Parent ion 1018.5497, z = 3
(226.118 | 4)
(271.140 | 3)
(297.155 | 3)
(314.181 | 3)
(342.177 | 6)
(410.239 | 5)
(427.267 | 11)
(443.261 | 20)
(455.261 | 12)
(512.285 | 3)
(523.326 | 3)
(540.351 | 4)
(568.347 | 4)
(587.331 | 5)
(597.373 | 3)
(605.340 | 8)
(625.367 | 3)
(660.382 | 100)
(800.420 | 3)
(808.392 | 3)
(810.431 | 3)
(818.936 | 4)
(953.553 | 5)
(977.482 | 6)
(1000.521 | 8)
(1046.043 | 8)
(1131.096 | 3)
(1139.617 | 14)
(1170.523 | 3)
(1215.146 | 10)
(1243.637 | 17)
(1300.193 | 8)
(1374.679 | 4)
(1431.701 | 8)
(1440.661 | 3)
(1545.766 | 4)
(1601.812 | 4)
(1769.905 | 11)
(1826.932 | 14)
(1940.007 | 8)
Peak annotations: 226.12: internal-GPA, 271.14: internal-GGGV, 297.16: internal-PAQ, 427.27: a6, 455.26: b6, 540.35: a7, 568.35: b7, 597.37: a8, 625.37: b8, 660.38: y6, 818.94: y15(2+), 1046.04: y20(2+), 1131.10: y22(2+), 1215.15: y24(2+), 1300.19: y26(2+)
Top candidate: LAGGGVLGPAGLGPAQTPPYRPGPPDPPPPPR (0.60)
Observed mass: 3052.627 Da

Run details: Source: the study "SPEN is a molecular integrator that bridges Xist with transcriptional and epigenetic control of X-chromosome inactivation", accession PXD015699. The sample was sourced from Mus musculus. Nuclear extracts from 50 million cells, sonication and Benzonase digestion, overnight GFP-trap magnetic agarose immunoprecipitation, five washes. Conditions of this sample: material: nuclear extract; extract: GFP-trap immunoprecipitate. Proteins were digested with trypsin. Acquisition details: instrument Q Exactive HF-X, fragmentation HCD.